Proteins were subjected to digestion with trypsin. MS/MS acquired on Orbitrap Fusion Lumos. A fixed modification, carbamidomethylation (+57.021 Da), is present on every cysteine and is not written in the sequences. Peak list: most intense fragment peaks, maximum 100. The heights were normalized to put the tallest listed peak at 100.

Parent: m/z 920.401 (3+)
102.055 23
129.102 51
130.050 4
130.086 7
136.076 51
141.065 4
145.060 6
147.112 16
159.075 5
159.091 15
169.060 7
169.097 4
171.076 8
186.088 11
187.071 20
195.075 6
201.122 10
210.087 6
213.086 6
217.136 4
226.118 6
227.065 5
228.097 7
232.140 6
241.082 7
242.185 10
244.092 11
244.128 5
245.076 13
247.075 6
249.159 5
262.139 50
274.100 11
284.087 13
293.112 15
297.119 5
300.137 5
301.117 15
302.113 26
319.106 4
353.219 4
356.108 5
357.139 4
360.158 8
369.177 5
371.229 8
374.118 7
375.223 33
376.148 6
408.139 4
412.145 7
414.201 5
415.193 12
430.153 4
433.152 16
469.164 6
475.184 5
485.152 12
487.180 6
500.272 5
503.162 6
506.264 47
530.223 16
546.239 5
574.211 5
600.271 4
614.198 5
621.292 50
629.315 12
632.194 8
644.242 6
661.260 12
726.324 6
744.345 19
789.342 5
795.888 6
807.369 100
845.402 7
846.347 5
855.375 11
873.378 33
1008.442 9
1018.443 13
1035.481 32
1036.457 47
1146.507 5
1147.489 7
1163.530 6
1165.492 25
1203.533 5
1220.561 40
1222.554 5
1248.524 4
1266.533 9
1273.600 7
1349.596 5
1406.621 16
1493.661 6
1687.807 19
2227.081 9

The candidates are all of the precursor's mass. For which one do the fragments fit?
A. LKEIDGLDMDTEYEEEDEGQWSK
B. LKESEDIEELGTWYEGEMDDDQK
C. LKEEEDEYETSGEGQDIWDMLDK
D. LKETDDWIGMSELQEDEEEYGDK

C; LKEEEDEYETSGEGQDIWDMLDK. b and y ion matches: 3 for A, 4 for B, 22 for C and 4 for D.

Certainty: secure, 99%
Fragment assignments:
| m/z | ion |
|---|---|
| 807.369 | y6 |
| 129.102 | y1-H2O |
| 136.076 | immonium Y |
| 262.139 | y2 |
| 621.292 | y5 |
| 1036.457 | b8 |
| 506.264 | y4 |
| 1220.561 | y10 |
| 375.223 | y3 |
| 873.378 | b7 |
| 1035.481 | y8 |
| 302.113 | int(WD) |
| 1165.492 | b9 |
| 102.055 | immonium E |
| 187.071 | int(GE) |
| 744.345 | b6 |
| 147.112 | y1 |
| 1406.621 | y12 |
| 530.223 | int(DIWD) |
| 433.152 | int(WDM) |
| 159.091 | immonium W |
| 293.112 | int(EY) |
| 245.076 | int(ED) |
| 1018.443 | b8-H2O |
| 629.315 | b5 |
| 244.092 | int(QD) |
| 855.375 | b7-H2O |
| 186.088 | int(GQ) |
| 242.185 | b2 |
| 1266.533 | b10 |
| 1008.442 | y17^2 |
| 360.158 | int(DML) |
| 371.229 | b3 |
| 1147.489 | b9-H2O |
| 130.086 | y1-NH3 |
| 374.118 | int(EED) |
| 169.060 | int(GE-H2O) |
| 145.060 | int(SG) |
| 503.162 | int(EEED) |
| 726.324 | b6-H2O |
| 1493.661 | y13 |
| 1163.530 | y9 |
| 247.075 | int(DM) |
| 244.128 | y2-H2O |
| 500.272 | b4 |
| 356.108 | int(EED-H2O) |
| 789.342 | y14-NH3^2 |
| 1349.596 | y11 |
| 1203.533 | y10-NH3 |
| 159.075 | int(GE-CO) |
| 1146.507 | y9-NH3 |
| 414.201 | int(GQDI) |
| 475.184 | int(DMLD) |
| 546.239 | int(IWDM) |
| 227.065 | int(ED-H2O) |
| 1248.524 | b10-H2O |
| 430.153 | int(EGQD) |
| 353.219 | b3-H2O |
| 408.139 | int(DEY) |